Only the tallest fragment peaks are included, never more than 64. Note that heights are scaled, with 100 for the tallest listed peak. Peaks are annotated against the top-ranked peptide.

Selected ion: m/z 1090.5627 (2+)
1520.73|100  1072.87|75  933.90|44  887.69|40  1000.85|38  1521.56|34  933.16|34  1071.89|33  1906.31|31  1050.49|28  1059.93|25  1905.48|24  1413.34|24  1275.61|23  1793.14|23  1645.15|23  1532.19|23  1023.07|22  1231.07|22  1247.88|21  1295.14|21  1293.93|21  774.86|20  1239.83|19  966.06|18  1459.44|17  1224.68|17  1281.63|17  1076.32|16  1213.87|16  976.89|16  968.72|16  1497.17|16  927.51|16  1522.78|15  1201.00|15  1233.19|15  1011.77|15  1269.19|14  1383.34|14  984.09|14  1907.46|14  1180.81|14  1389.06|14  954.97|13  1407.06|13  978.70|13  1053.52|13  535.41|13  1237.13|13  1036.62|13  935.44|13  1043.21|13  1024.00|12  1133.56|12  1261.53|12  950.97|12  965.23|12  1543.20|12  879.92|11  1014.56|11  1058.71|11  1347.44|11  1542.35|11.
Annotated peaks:
y8	887.69
y9	1000.85
y10	1071.89
b11	1180.81
b12	1293.93
Leading candidate: SM(+15.99)EGFAEDLIAILSELQLGK
Certainty: strong, 90%
Modifications: oxidation on M2 | Monoisotopic mass: 2179.1082 Da | Mass error: +1.2 ppm | Species: Selaginella moellendorffii | Order not shown by the fragments: S1-I10, L13-K20

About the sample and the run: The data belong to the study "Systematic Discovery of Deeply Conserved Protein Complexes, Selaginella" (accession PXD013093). The sample under study is from Selaginella moellendorffii. Sample conditions: run type: fraction series; material: green tissue; extract: native protein extract, size exclusion chromatography; fraction: SEC fraction 26. For digestion, trypsin was used. Recorded on Orbitrap Fusion Lumos. Fragment m/z values are accurate only to about 0.5.